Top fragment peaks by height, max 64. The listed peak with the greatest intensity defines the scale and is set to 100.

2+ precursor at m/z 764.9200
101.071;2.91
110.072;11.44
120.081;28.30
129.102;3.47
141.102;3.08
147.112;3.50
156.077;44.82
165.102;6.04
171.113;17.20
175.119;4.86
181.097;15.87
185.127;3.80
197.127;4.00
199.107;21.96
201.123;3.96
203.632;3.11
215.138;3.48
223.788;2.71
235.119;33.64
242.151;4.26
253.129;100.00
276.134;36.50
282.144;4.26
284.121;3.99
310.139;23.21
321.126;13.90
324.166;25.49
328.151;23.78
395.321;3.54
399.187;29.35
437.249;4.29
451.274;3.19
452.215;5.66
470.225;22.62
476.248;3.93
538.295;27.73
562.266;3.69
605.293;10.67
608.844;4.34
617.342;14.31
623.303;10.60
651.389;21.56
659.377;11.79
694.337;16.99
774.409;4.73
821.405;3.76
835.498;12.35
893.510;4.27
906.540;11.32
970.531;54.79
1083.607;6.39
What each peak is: 156.077 (y1+) | 253.129 (y2+) | 324.166 (y3+) | 437.249 (y4+) | 538.295 (y5+) | 651.389 (y6+) | 835.498 (y8+) | 906.540 (y9+) | 617.342 (y12++) | 623.303 (b6+) | 694.337 (b7+) | 235.119 (y2-H2O+) | 476.248 (b5-H2O+) | 605.293 (b6-H2O+) | 171.113 (int PT-CO) | 181.097 (int PT-H2O) | 185.127 (int AL) | 197.127 (int LT-H2O) | 199.107 (int PT) | 215.138 (int LT) | 310.139 (int PTE-H2O) | 328.151 (int PTE) | 399.187 (int PTEA) | 470.225 (int PTEAA) | 101.071 (imm Q) | 110.072 (imm H)
Top candidate: [-17.0265]-QALPTEAAILTLAPH
P(correct): 99%
Also possible: none in contention
Formula: C70H113N17O21 | Calculated monoisotopic mass: 1527.8297 Da | Bond coverage: 9 of 14 | Protein: Lysophosphatidylcholine acyltransferase 1 (LPCAT1, Q8NF37) | Location: 121-135 | Taxon: Homo sapiens | Measured neutral mass: 1527.825 Da | Order taken from the database: Q1-L3, P4-E6, A8-I9

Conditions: organism=Homo sapiens. Sample conditions: material: prostate tissue, FFPE radical prostatectomy; method: Super-SILAC spike-in standard, Q Exactive; extract: whole cell protein extract, FASP digest, SAX fractionation. Ions fragmented via HCD.